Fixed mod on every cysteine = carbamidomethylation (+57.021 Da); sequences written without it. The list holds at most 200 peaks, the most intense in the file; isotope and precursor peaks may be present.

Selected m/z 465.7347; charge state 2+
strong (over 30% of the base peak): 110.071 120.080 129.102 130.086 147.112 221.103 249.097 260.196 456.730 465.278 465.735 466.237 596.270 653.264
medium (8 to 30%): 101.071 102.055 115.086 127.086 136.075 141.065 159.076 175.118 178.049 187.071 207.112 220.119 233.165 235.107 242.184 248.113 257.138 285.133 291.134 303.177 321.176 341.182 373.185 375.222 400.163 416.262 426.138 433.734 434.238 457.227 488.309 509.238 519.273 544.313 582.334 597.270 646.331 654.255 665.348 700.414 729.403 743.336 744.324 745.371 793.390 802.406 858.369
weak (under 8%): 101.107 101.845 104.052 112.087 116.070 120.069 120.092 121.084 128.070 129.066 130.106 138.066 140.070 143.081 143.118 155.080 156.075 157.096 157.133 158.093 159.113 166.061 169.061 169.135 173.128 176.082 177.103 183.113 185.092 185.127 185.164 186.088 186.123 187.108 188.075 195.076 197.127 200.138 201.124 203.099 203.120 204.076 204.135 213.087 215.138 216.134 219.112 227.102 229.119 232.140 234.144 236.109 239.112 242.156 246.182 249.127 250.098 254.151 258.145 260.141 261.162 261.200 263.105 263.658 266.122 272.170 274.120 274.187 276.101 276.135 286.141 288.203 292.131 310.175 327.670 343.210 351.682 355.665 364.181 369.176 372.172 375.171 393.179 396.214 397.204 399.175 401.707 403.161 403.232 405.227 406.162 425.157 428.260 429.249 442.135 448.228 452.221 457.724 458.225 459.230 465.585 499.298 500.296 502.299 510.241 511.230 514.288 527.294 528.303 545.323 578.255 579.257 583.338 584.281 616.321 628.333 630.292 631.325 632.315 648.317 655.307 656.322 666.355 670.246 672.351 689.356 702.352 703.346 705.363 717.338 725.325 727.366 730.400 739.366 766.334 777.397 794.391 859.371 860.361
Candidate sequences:
1) HFM[Oxidation]APGVR | medium, 75%
2) other | very low, 25%
Observed mass: 929.455 Da
Fragment ions: 104.052 [immonium M]; 110.071 [immonium H]; 112.087 [immonium R-NH3]; 120.080 [immonium F]; 121.084 [immonium F isotope]; 158.093 [y1-NH3]; 175.118 [y1]; 257.138 [a2]; 274.187 [y2]; 285.133 [b2]; 397.204 [y7²⁺]; 428.260 [y4]; 433.734 [precursor-CH4SO²⁺]; 434.238 [precursor-CH4SO²⁺ isotope]; 456.730 [precursor-H2O²⁺]; 465.735 [precursor²⁺]; 466.237 [precursor²⁺ isotope]; 499.298 [y5]; 582.334 [y6-CH4SO]; 583.338 [y6-CH4SO isotope]; 646.331 [y6]; 729.403 [y7-CH4SO]
Probably mixed in: ADFSGMSSK, charge 2, m/z 465.20; its peaks: 147.112 [y1]; 187.071 [b2]; 234.144 [y2]; 321.176 [y3]; 509.238 [y5]; 596.270 [y6]; 743.336 [y7]

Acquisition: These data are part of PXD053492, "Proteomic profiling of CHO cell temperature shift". The biological source of the sample is Cricetulus griseus. The sample: strain: CHO-K1 (monoclonal antibody producing); material: cells; medium: SFM-II; treatment: temperature shift to 31 °C. The digestion used trypsin. Data were collected with HCD fragmentation on Orbitrap Eclipse.